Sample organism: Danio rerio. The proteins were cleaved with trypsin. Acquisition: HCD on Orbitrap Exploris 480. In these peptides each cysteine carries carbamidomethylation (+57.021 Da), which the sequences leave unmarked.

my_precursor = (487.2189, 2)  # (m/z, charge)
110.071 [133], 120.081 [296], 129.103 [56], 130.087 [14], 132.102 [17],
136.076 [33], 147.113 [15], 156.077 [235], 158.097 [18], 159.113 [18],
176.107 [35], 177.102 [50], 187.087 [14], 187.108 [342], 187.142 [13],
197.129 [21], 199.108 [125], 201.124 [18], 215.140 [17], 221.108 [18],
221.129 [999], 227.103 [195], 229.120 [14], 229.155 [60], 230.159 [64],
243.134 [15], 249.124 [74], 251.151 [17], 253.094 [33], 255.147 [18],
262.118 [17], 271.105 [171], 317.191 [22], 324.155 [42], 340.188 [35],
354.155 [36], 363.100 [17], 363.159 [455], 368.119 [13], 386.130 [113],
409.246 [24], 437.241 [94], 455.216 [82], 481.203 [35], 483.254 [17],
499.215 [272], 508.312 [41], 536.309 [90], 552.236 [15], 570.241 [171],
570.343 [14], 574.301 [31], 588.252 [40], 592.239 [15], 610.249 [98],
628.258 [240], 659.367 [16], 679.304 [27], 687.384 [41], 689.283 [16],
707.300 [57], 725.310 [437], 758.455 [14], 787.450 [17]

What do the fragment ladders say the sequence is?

Precursor record: m/z 487.2189 | charge 2+ | neutral mass 972.423 Da.

y series, read from the C-terminus, beginning at water plus a proton (19.018):
y1 156.077: +137.059 = H
y2 271.105: +115.028 = D
y3 386.130: +115.025 = D
y4 499.215: +113.085 = L/I
y5 628.258: +129.043 = E
y6 725.310: +97.052 = P
Subtract the last y ion from the whole peptide (MH+): 248.12 = maybe F + T; order not shown

Combined: [248.12]PELDDH. These steps give only the mass of each gap. L is written for L/I.

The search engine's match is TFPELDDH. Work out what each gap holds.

- TF: calculated 248.116, observed 248.12
Peptide mass: 972.419 Da (calculated).

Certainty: secure
Marked peaks:
- Imm-H, 110.071
- Imm-F, 120.081
- y1, 156.077
- int. PE-CO, 199.108
- int. LD-CO, 201.124
- int. EL-CO, 215.140
- a2, 221.129
- int. PE, 227.103
- int. LD, 229.120
- int. EL, 243.134
- b2, 249.124
- y2-H2O, 253.094
- y2, 271.105
- int. PEL, 340.188
- y6-H2O^2+, 354.155
- y6^2+, 363.159
- y3-H2O, 368.119
- y3, 386.130
- int. PELD, 455.216
- y4-H2O, 481.203
- y4, 499.215
- int. PELDD, 570.241
- y5-H2O, 610.249
- y5, 628.258
- y6-H2O, 707.300
- y6, 725.310